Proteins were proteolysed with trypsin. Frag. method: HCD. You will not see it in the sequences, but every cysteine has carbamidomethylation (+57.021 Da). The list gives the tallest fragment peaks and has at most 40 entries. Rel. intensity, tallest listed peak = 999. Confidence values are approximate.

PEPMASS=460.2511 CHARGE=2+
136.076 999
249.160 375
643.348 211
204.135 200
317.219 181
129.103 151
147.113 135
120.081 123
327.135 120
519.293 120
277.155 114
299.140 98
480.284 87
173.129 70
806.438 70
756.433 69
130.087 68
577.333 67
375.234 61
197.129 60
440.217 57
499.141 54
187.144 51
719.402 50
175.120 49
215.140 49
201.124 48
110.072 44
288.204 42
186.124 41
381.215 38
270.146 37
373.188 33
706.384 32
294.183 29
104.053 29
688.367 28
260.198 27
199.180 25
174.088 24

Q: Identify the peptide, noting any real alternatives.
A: YLYYIGK, 0.99

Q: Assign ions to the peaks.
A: y1-H2O = 129.103; y1-NH3 = 130.087; immonium Y = 136.076; y1 = 147.113; y2-H2O = 186.124; y2 = 204.135; a2 = 249.160; b2 = 277.155; internal YY-CO = 299.140; y3 = 317.219; internal YY = 327.135; b3 = 440.217; y4 = 480.284; y5 = 643.348; y6 = 756.433

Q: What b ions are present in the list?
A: b2 and b3.

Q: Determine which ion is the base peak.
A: The m/z 136.076 peak is immonium Y, meaning the immonium ion of tyrosine.